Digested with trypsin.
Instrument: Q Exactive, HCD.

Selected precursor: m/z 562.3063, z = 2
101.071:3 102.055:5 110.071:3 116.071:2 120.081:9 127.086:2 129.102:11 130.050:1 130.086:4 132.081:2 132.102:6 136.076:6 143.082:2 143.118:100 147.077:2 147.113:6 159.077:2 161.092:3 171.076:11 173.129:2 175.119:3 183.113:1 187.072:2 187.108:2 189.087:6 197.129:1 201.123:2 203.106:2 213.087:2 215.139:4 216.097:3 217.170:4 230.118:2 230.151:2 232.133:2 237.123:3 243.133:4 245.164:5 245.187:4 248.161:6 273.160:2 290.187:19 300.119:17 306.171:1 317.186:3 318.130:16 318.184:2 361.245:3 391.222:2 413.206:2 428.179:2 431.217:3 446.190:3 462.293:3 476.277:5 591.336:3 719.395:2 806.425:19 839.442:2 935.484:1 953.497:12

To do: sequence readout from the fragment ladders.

Neutral mass 1122.598 Da (precursor m/z 562.3063, 2+).

Reading from the C-terminal end, the y series starts at water plus a proton (19.018):
y1 147.113: +128.095 = K
y2 248.161: +101.048 = T
y3 361.245: +113.084 = L/I
y4 462.293: +101.048 = T
y5 591.336: +129.043 = E
y6 719.395: +128.059 = Q
y7 806.425: +87.030 = S
y8 953.497: +147.072 = F
Interval from the last y ion to the full peptide (MH+): 170.11 = L/I with the terminal +57.02

Sequence matched: [Carbamidomethyl]-IFSQETLTK (theoretical mass 1122.592 Da). Telling L from I takes more than these masses.

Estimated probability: 85%
Peak assignments: 147.11 = y1; 248.16 = y2; 361.25 = y3; 462.29 = y4; 591.34 = y5; 719.40 = y6; 806.43 = y7; 953.50 = y8; 318.18 = b2; 129.10 = y1-H2O; 130.09 = y1-NH3; 230.15 = y2-H2O; 935.48 = y8-H2O; 143.12 = a1; 290.19 = a2; 197.13 = int(TL-H2O); 215.14 = int(TL); 216.10 = int(SQ); 446.19 = int(SQET); 101.07 = immonium Q; 102.06 = immonium E; 120.08 = immonium F